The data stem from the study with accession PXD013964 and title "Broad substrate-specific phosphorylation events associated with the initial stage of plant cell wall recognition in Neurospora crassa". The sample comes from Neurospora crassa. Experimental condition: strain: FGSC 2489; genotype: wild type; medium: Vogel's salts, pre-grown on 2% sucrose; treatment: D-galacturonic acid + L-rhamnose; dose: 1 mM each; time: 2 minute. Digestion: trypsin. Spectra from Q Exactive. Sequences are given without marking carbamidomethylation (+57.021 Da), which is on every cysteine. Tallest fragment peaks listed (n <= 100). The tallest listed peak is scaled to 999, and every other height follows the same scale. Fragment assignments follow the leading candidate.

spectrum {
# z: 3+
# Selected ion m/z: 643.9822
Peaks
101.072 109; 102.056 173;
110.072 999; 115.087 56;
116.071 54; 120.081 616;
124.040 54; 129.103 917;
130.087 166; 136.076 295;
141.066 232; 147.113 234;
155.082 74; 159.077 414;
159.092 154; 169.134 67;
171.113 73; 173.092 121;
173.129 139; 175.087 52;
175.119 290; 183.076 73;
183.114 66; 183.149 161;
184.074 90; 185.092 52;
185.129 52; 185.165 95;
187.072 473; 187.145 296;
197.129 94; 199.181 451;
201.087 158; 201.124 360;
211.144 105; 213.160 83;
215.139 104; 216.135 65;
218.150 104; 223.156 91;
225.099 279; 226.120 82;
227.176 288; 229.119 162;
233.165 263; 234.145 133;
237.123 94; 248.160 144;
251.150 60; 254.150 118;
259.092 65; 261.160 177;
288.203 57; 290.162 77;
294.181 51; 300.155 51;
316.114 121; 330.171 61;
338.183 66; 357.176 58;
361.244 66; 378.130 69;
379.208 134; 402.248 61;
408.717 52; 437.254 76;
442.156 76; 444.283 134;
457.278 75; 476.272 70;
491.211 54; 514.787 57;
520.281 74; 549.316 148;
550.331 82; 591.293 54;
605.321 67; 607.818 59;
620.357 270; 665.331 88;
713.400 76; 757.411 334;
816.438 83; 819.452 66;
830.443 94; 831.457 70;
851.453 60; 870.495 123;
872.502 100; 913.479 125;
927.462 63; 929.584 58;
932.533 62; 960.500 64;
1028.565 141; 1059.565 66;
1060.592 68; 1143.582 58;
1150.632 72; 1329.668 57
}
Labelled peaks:
- 175.119: y1 +R
- 402.248: y3 +LN
- 549.316: y4 +F
- 620.357: y5 +A
- 757.411: y6 +H
- 379.208: y6 2+
- 870.495: y7 +I
- 1028.565: y9 +GT
- 514.787: y9 2+
- 1143.582: y10 +D
- 607.818: y11 2+ +A
- 1329.668: y12 +D
- 665.331: y12 2+
- 187.072: b2 +GE
- 316.114: b3 +E
- 159.077: a2
- 300.155: int(IDA)
- 102.056: immonium E
- 110.072: immonium H
- 120.081: immonium F
What it could be:
1) GEEATIDADGTIHAFLNR, 0.99
PTMs: none | Elemental formula: C82H128N24O30 | Calculated monoisotopic mass: 1928.9228 Da | Matched intensity: 33% | Backbone bonds with an ion: 12 of 17 | Species: Neurospora crassa | Stretches of unproven order: G1-E2, A4-I6, G10-T11, L16-N17